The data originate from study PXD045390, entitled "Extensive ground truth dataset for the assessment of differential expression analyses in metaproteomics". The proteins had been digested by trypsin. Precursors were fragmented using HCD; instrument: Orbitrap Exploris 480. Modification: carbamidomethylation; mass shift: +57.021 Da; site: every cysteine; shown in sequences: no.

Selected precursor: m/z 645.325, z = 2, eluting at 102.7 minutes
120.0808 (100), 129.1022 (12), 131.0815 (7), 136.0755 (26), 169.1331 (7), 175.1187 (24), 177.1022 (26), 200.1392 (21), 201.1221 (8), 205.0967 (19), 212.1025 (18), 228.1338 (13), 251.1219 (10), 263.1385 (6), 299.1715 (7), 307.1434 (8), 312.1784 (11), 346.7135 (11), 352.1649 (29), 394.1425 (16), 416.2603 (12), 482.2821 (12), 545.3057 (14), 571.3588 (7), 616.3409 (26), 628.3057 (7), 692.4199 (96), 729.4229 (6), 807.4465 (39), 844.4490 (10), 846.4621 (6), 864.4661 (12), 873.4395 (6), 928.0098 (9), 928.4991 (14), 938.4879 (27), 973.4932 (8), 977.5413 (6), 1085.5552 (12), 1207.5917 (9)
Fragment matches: 175.12 (y1), 312.18 (y2), 482.28 (y4), 692.42 (y6), 346.71 (y6^2), 807.45 (y7), 938.49 (y8), 1085.56 (y9), 205.10 (b2), 352.16 (b3), 177.10 (a2), 394.14 (int. FMD), 120.08 (imm. F)
Possible sequences:
- GFFMDPLGIHR (99%)
Mods: none
Elemental formula: C60H88N16O14S
Monoisotopic mass: 1288.6387 Da
Explained intensity: 59%
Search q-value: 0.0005
Cleavage: one end was not made by the enzyme
Stretches of unproven order: G1-F2, P6-L7, G8-I9